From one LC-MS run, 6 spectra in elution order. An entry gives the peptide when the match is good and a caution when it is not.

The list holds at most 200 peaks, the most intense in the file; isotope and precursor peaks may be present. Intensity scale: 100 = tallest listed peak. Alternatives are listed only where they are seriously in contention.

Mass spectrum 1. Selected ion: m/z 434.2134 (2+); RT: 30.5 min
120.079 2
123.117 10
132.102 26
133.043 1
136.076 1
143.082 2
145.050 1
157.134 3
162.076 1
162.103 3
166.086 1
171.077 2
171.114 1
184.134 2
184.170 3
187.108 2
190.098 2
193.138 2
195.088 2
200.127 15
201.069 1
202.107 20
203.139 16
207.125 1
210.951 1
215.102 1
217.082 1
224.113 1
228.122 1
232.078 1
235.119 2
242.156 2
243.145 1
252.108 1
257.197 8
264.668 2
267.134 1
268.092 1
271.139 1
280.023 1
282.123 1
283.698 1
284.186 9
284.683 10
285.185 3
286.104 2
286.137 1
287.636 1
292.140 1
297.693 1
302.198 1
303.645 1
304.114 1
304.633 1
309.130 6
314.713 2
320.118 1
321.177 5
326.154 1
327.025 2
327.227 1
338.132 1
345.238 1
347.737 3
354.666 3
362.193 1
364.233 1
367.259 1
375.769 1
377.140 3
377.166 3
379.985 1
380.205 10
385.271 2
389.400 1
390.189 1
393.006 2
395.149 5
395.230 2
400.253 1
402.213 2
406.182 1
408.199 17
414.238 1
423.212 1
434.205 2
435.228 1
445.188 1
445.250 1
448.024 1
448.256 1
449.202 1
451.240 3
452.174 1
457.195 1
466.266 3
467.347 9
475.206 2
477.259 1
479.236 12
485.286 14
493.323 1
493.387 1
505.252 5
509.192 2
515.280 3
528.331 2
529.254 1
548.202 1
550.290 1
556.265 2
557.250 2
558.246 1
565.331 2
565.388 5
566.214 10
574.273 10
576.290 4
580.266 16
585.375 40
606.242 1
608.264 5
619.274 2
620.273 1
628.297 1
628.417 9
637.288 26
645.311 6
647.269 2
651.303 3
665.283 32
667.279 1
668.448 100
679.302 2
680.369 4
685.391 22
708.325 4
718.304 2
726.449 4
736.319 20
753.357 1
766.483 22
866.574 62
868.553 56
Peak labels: 132.10 is y1, 143.08 is b2, 408.20 is b4, 505.25 is b5, 576.29 is b6, 679.30 is b7, 736.32 is b8, 171.11 is y2-H2O, 390.19 is b4-H2O, 718.30 is b8-H2O, 380.21 is a4, 477.26 is a5, 651.30 is a7, 708.33 is a8
Candidate: AAHQPACGL [moderate, 75%]
Observed mass: 866.412 Da

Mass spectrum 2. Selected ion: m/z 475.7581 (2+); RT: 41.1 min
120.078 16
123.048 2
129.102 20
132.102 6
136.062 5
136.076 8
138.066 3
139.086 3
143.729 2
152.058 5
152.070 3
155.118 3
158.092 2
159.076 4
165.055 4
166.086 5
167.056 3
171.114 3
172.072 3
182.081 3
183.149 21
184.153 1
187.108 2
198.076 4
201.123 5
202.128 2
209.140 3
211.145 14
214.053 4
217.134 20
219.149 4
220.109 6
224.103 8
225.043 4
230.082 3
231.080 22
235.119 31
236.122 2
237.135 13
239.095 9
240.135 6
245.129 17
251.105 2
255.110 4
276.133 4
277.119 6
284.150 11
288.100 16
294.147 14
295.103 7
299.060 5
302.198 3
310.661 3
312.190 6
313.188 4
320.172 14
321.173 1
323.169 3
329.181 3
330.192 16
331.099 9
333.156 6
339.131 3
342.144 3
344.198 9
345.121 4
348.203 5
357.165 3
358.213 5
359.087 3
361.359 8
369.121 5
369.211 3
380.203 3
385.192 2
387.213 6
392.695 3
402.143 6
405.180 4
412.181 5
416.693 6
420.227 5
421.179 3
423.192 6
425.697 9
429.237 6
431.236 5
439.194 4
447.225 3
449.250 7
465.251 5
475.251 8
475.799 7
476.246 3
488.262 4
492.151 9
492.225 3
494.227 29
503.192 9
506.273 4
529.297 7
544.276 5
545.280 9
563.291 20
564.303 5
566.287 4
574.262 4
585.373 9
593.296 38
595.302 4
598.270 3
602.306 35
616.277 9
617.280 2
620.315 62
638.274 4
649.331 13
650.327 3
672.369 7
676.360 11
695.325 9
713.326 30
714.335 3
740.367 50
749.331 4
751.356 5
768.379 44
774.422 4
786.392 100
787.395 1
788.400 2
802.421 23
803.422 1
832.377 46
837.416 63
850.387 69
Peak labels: 294.15 is y2, 423.19 is y3, 494.23 is y4, 593.30 is y5, 740.37 is y6, 837.42 is y7, 211.15 is b2, 358.21 is b3, 277.12 is y2-NH3, 405.18 is y3-H2O, 529.30 is y5-CH4SO, 183.15 is a2, 184.15 is a2 M+1
Candidate: LPFVAEKM[Oxidation] [very strong, 98%]
Protein: Centrosomal protein CEP57L1 (CEP57L1, Q8IYX8) | Organism: Homo sapiens | Observed mass: 949.502 Da

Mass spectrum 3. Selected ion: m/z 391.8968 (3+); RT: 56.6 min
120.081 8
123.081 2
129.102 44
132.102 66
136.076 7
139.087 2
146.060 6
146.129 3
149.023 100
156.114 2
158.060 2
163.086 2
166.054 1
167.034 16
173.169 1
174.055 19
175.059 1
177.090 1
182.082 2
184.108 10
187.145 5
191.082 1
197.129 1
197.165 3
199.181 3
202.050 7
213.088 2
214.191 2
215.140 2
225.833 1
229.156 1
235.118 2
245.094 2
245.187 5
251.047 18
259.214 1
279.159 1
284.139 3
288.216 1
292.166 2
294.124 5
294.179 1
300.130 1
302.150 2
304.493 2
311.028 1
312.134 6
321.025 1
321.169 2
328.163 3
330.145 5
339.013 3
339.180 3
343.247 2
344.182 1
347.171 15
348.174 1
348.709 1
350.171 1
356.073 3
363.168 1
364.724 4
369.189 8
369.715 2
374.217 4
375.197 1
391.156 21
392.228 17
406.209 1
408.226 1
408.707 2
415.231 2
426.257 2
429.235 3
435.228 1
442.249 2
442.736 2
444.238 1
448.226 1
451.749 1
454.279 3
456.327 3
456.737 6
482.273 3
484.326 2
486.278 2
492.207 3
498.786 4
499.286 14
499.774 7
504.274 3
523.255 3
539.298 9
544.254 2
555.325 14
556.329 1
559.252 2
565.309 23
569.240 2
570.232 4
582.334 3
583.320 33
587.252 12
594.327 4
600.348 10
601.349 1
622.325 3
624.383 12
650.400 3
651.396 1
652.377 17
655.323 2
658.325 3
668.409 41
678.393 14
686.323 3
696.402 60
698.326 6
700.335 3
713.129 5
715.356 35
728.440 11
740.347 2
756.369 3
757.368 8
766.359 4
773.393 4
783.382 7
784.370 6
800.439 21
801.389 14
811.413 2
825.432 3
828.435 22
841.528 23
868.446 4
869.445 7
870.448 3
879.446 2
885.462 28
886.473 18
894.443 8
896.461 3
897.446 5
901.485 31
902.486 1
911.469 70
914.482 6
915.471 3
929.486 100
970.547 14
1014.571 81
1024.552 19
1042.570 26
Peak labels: -
Candidate: none found
Observed mass: 1172.669 Da

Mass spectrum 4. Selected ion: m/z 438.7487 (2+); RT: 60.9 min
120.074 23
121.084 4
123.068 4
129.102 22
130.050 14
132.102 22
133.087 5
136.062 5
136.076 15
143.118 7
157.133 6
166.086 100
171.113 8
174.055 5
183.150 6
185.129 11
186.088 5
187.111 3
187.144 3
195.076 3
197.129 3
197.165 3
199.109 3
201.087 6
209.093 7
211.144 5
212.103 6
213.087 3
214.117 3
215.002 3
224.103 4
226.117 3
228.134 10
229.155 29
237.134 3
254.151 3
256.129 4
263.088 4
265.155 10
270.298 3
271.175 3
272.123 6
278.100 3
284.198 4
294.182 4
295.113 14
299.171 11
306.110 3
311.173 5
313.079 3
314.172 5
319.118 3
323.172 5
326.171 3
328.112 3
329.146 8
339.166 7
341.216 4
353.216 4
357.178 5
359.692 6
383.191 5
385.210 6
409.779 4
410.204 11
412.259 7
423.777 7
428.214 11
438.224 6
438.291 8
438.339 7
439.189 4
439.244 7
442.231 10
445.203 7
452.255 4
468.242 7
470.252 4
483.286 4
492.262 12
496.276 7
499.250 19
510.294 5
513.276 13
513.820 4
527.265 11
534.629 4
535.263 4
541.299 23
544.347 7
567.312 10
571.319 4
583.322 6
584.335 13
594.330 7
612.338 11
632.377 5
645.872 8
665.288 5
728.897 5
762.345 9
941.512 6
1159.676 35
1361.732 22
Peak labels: 166.09 is y1, 265.16 is y2, 185.13 is b2, 314.17 is b3, 385.21 is b4, 442.23 is b5, 541.30 is b6, 612.34 is b7, 594.33 is b7-H2O, 157.13 is a2, 228.13 is internal-AGV, 272.12 is internal-AEA, 299.17 is internal-AGVA, 329.15 is internal-AEAG, 357.18 is internal-EAGV
Candidate: LAEAGVAVF [very strong, 98%]
Protein: S-adenosylhomocysteine hydrolase-like protein 1 (AHCYL1, O43865) | Organism: Homo sapiens | Observed mass: 875.483 Da

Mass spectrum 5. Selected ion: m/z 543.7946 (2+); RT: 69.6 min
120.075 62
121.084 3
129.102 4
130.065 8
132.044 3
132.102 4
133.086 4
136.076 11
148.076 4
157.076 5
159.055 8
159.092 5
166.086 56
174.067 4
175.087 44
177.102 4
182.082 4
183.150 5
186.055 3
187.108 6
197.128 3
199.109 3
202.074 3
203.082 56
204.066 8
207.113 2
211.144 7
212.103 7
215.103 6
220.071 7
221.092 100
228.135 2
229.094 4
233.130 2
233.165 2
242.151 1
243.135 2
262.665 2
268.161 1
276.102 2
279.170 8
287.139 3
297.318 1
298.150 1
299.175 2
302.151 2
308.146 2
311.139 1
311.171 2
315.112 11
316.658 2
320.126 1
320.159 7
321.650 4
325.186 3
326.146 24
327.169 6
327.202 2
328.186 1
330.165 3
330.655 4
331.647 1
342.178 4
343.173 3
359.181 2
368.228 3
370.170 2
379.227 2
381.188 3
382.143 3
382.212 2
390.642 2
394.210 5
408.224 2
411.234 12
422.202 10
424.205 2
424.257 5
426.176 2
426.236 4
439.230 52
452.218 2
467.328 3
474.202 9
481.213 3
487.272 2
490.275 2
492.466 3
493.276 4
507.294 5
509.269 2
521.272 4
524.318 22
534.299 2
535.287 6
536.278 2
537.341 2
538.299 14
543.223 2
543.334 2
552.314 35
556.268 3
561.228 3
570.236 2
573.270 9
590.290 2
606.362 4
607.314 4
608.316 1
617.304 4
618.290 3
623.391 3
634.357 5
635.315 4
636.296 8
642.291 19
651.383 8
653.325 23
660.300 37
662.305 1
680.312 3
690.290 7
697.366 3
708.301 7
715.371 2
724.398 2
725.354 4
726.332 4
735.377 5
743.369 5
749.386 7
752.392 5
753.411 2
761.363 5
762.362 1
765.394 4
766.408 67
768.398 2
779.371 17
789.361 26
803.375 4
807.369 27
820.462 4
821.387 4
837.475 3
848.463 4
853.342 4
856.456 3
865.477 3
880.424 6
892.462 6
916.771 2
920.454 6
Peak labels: -
Candidate: no confident match
Observed mass: 1085.575 Da

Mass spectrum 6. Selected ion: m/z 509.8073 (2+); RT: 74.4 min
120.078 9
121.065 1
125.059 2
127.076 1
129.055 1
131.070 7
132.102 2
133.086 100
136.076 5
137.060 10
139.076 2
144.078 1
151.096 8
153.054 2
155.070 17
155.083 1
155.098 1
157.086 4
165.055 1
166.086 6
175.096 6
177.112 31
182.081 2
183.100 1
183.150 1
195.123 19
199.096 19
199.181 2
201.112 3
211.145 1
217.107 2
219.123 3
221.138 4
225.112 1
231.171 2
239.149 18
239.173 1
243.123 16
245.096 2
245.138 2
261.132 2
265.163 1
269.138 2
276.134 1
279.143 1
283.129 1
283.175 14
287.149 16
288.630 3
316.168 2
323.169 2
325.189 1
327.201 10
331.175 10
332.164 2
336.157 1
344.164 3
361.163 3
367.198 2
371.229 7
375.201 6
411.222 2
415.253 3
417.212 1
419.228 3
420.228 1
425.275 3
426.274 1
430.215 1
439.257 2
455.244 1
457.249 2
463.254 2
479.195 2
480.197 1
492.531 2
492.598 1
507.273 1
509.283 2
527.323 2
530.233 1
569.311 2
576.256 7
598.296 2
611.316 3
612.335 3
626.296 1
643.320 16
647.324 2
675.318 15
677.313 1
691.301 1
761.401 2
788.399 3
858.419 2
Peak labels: -
Candidate: none found
Observed mass: 1017.600 Da

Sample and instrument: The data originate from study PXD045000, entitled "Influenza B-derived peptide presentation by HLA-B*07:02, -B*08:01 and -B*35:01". Species of origin: Homo sapiens. Sample conditions: strain: C1R.B*35:01; material: B-lymphoblastoid cells; genotype: transfected with HLA-B*35:01; treatment: uninfected; extract: HLA class I peptides immunopurified with W6/32 antibody; fraction: pool 2. Digestion: none; peptides measured without protease treatment. Spectra were acquired on Q Exactive.